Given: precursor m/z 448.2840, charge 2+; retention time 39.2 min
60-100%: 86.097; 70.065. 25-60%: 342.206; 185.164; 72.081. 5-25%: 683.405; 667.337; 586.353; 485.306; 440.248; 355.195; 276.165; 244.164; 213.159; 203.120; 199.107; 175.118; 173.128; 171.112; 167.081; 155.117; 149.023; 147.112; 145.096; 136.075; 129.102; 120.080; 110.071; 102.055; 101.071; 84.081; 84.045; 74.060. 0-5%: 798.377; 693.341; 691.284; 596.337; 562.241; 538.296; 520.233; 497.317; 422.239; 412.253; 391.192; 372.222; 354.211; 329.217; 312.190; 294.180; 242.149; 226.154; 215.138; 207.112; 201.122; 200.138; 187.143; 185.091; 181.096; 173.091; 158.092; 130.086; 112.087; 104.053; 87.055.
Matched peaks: [(70.065, "imm. P"), (72.081, "imm. V"), (74.060, "imm. T"), (84.045, "imm. Q-NH3"), (84.081, "imm. K-NH3"), (86.097, "imm. L/I"), (101.071, "imm. Q"), (129.102, "y(1)-H2O"), (130.086, "y(1)-NH3"), (147.112, "y(1)"), (171.112, "internal PT-CO"), (181.096, "internal PT-H2O"), (185.164, "a(2)"), (187.143, "internal TI-CO"), (199.107, "internal PT"), (213.159, "b(2)"), (215.138, "internal TI"), (226.154, "y(2)-H2O"), (242.149, "internal IQ"), (244.164, "y(2)"), (294.180, "internal IPT-H2O"), (312.190, "internal IPT"), (342.206, "y(6)++"), (354.211, "y(3)-H2O"), (355.195, "y(3)-NH3"), (372.222, "y(3)"), (440.248, "internal PTIQ"), (485.306, "y(4)"), (586.353, "y(5)"), (683.405, "y(6)")]
Proposed peptide: VIPTIQPK
Estimated probability: 99%
Mods: none
Formula: C42H74N10O11
Theoretical neutral mass: 894.5539 Da
Mass error: -0.5 ppm
Intensity explained: 71%
Organism: Sparus aurata
Measured neutral mass: 894.553 Da
Stretches of unproven order: V1-I2

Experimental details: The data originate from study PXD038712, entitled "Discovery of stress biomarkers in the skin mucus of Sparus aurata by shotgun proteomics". The sample originates from Sparus aurata. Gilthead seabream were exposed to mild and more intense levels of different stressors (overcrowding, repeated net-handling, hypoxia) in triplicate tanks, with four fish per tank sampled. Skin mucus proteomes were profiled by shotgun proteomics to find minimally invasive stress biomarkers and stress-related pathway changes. Conditions of this sample: material: skin mucus; treatment: hypoxia. The protease here was trypsin. Analysis was carried out on Q Exactive.